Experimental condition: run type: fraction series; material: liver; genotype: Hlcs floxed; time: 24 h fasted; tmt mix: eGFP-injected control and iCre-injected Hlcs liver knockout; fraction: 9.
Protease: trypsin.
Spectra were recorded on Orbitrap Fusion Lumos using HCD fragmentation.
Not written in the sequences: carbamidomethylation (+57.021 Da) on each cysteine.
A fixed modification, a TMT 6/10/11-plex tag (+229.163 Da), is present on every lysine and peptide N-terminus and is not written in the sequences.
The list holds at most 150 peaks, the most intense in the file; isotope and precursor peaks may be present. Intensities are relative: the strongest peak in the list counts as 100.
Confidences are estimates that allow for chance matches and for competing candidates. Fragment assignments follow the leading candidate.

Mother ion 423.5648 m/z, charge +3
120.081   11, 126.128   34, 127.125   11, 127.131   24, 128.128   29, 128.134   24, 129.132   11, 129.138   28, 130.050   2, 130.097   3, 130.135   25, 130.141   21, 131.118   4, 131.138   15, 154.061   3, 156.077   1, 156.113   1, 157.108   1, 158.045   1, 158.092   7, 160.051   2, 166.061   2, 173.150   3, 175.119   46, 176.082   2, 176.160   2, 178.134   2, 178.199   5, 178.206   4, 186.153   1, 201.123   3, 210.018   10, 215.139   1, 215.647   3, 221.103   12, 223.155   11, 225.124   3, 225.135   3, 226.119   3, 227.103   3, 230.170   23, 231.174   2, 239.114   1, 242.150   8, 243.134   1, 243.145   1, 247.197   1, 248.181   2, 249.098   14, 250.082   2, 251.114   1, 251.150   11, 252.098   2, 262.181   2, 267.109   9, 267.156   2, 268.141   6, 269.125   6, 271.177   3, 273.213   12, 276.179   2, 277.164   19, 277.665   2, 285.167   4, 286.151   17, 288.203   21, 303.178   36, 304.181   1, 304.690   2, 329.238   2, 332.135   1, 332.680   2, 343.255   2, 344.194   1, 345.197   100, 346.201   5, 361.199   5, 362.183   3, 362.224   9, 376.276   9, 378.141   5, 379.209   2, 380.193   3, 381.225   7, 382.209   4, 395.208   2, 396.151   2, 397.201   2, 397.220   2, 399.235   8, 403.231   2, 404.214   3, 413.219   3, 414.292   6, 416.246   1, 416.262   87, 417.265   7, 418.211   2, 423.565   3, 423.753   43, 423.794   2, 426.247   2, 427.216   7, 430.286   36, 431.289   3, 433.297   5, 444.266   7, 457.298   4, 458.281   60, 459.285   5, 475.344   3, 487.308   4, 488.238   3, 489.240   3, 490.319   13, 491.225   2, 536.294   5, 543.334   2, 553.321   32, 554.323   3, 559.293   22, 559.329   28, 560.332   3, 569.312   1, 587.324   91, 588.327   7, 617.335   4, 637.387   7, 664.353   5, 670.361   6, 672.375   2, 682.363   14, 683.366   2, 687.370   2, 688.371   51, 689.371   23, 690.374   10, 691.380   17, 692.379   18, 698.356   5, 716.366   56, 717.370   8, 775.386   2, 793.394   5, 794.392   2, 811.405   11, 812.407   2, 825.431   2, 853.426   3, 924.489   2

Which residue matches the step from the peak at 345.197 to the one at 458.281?
It works out to 113.084, which fits leucine or isoleucine (L/I) (residue mass 113.084).

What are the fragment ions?
* 175.119 = y1 +R
* 303.178 = y2 +Q
* 416.262 = y3 +L
* 553.321 = y4 +H
* 277.164 = y4^2
* 682.363 = y5 +E
* 811.405 = y6 +E
* 924.489 = y7 +I
* 345.197 = b1 +D
* 458.281 = b2 +I
* 587.324 = b3 +E
* 716.366 = b4 +E
* 853.426 = b5 +H
* 427.216 = b5^2
* 157.108 = y1-H2O
* 158.092 = y1-NH3
* 285.167 = y2-H2O
* 286.151 = y2-NH3
* 399.235 = y3-NH3
* 536.294 = y4-NH3
* 664.353 = y5-H2O
* 332.680 = y5-H2O^2
* 793.394 = y6-H2O
* 397.201 = y6-H2O^2
* 569.312 = b3-H2O
* 698.356 = b4-H2O
* 418.211 = b5-H2O^2
* 430.286 = a2
* 559.329 = a3
* 688.371 = a4
* 825.431 = a5
* 423.565 = precursor^3
* 215.139 = internal IE-CO
* 223.155 = internal HL-CO
* 225.124 = internal IE-H2O
* 239.114 = internal EH-CO
* 242.150 = internal LQ
* 243.134 = internal IE
* 249.098 = internal EH-H2O
* 251.150 = internal HL
* 267.109 = internal EH
* 362.183 = internal EHL-H2O
* 378.141 = internal EEH-H2O
* 379.209 = internal HLQ
* 380.193 = internal EHL
* 396.151 = internal EEH
* 230.170 = whole tag
* 126.128 = reporter
* 127.125 = reporter
* 127.131 = reporter
* 128.128 = reporter
* 128.134 = reporter
* 129.132 = reporter
* 129.138 = reporter
* 130.135 = reporter
* 130.141 = reporter
* 131.138 = reporter
* 231.174 = whole tag+i
* 277.665 = y4^2+i
* 304.181 = y2+i
* 346.201 = b1+i
* 417.265 = y3+i
* 431.289 = a2+i
* 459.285 = b2+i
* 554.323 = y4+i
* 560.332 = a3+i
* 588.327 = b3+i
* 683.366 = y5+i
* 689.371 = a4+i
* 690.374 = a4+2i
* 717.370 = b4+i
* 794.392 = y6-H2O+i
* 812.407 = y6+i

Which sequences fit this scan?
DIEEHLQR (0.99)

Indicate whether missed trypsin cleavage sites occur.
No missed cleavages.